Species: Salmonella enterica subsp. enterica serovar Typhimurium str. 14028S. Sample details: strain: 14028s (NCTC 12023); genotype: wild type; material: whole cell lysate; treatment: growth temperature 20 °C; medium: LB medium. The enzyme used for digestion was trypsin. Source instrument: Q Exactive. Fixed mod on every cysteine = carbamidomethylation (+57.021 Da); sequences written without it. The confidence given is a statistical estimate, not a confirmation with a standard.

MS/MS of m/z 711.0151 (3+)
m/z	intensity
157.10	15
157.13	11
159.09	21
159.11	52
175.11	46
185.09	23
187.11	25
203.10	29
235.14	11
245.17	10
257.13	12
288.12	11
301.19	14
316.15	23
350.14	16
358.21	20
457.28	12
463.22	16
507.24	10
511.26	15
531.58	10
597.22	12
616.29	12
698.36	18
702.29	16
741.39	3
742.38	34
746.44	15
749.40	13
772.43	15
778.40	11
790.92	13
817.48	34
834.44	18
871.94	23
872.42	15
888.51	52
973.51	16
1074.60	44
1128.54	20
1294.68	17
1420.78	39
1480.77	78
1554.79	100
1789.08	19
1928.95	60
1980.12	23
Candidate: TTADYVDAGYWAASAIKEAK
Match probability: 0.90
Elemental formula: C96H143N23O32
Calculated mass: 2130.0269 Da
Precursor mass error: -1.6 ppm
Share of listed intensity explained: 43%
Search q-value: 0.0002
Order not shown by the fragments: A3-D4, Y5-V6, D7-A8, G9-Y10, S14-K20
Explained peaks:
157.10	15	unknown
157.13	11	unknown
159.09	21	immonium W
159.11	52	unknown
175.11	46	a2
185.09	23	b2-H2O
187.11	25	unknown
203.10	29	b2
235.14	11	unknown
245.17	10	unknown
257.13	12	unknown
288.12	11	internal TAD
301.19	14	unknown
316.15	23	unknown
350.14	16	internal ADY
358.21	20	unknown
457.28	12	y4-H2O
463.22	16	unknown
507.24	10	unknown
511.26	15	unknown
531.58	10	unknown
597.22	12	unknown
616.29	12	unknown
698.36	18	unknown
702.29	16	unknown
741.39	3	unknown
742.38	34	unknown
746.44	15	y7
749.40	13	unknown
772.43	15	unknown
778.40	11	unknown
790.92	13	unknown
817.48	34	y8
834.44	18	unknown
871.94	23	y16²⁺
872.42	15	unknown
888.51	52	y9
973.51	16	unknown
1074.60	44	y10
1128.54	20	unknown
1294.68	17	y12
1420.78	39	unknown
1480.77	78	y14
1554.79	100	unknown
1789.08	19	unknown
1928.95	60	y18
1980.12	23	unknown
Probable co-eluting peptide: SVEFIAAQGVEHLYEVGPGK [z=3] - b2 187.11, y3 301.19, b3 316.15, y4 358.21, b4 463.22, y15 1554.79